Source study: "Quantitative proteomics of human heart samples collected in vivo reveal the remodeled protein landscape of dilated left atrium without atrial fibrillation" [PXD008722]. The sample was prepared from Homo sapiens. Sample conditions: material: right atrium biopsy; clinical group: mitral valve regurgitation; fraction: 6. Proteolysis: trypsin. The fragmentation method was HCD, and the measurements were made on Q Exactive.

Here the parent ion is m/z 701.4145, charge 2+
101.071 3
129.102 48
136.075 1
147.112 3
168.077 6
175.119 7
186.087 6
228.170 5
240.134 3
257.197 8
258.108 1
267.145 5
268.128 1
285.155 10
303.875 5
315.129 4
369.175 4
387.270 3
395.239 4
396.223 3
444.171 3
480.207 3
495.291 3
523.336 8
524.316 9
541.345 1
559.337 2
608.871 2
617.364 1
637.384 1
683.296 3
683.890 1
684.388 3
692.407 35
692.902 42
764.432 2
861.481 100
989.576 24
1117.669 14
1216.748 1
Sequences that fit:
* QGVKKPFTEVIR (secure)
Modified residues: none | Molecular formula: C64H108N18O17 | Calculated monoisotopic mass: 1400.8140 Da | Explained intensity: 79% | Cleavages seen: 9 of 11 | Taxon: Homo sapiens
Peaks accounted for:
101.071 3 a1
129.102 48 n/a
136.075 1 n/a
147.112 3 n/a
168.077 6 b2-18
175.119 7 y1
186.087 6 b2
228.170 5 VK internal
240.134 3 n/a
257.197 8 KK internal
258.108 1 n/a
267.145 5 b3-18
268.128 1 b3-17
285.155 10 b3
303.875 5 n/a
315.129 4 n/a
369.175 4 n/a
387.270 3 y3
395.239 4 b4-18
396.223 3 b4-17
444.171 3 n/a
480.207 3 n/a
495.291 3 y8^2
523.336 8 b5-18
524.316 9 b5-17
541.345 1 b5
559.337 2 y9^2
608.871 2 y10^2
617.364 1 y5
637.384 1 y11^2
683.296 3 n/a
683.890 1 n/a
684.388 3 n/a
692.407 35 precursor-18^2
692.902 42 precursor-17^2
764.432 2 y6
861.481 100 y7
989.576 24 y8
1117.669 14 y9
1216.748 1 y10